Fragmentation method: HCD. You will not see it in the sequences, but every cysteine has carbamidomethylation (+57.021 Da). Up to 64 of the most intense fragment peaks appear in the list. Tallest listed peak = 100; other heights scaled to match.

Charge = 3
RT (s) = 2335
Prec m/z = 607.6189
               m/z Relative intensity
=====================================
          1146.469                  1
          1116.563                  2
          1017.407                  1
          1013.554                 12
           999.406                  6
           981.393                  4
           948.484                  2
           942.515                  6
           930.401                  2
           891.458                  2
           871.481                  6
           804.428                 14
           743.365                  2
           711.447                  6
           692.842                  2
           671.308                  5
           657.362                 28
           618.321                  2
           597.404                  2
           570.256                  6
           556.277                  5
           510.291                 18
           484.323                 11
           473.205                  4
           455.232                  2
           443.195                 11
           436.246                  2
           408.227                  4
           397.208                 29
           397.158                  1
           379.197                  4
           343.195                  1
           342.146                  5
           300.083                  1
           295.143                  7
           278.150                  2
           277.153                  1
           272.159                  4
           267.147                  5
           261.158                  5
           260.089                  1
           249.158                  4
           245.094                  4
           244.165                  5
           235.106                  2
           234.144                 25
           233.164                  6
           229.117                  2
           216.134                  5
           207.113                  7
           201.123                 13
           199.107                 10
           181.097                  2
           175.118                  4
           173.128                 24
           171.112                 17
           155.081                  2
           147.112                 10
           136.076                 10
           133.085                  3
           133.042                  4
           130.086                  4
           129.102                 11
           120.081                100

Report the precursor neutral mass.
1819.835 Da, found by subtracting 1.00728 from the m/z and multiplying the difference by 3.

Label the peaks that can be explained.
| m/z | ion |
|---|---|
| 147.112 | y1 |
| 234.144 | y2 |
| 397.208 | y3 |
| 510.291 | y4 |
| 657.362 | y5 |
| 804.428 | y6 |
| 891.458 | y7 |
| 948.484 | y8 |
| 199.107 | b2 |
| 443.195 | b4 |
| 556.277 | b5 |
| 671.308 | b6 |
| 1017.407 | b10 |
| 129.102 | y1-H2O |
| 130.086 | y1-NH3 |
| 216.134 | y2-H2O |
| 379.197 | y3-H2O |
| 181.097 | b2-H2O |
| 278.150 | b3-H2O |
| 999.406 | b10-H2O |
| 1146.469 | b11-H2O |
| 171.112 | a2 |
| 201.123 | internal LD-CO |
| 207.113 | internal SF-CO |
| 229.117 | internal LD |
| 233.164 | internal FL-CO |
| 235.106 | internal SF |
| 245.094 | internal PM[Oxidation] |
| 249.158 | internal LY-CO |
| 260.089 | internal SDG |
| 261.158 | internal FL |
| 267.147 | internal FF-CO |
| 277.153 | internal LY |
| 295.143 | internal FF |
| 342.146 | internal PPM[Oxidation] |
| 408.227 | internal FFL |
| 455.232 | internal PPM[Oxidation]L |
| 473.205 | internal PM[Oxidation]LD |
| 570.256 | internal PPM[Oxidation]LD |
| 120.081 | immonium F |
| 136.076 | immonium Y |

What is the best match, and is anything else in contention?
TPPM[Oxidation]LDSDGSFFLYSK (0.99)

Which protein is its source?
Immunoglobulin heavy constant gamma 2 (IGHG2, P01859), residues 273 to 288 (shared; other genes: 1).

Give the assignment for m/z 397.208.
The peak at m/z 397.208 belongs to y3, i.e. the last 3 residues (YSK), charge 1+.

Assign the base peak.
The ion at m/z 120.081 is immonium F, corresponding to the immonium ion of phenylalanine.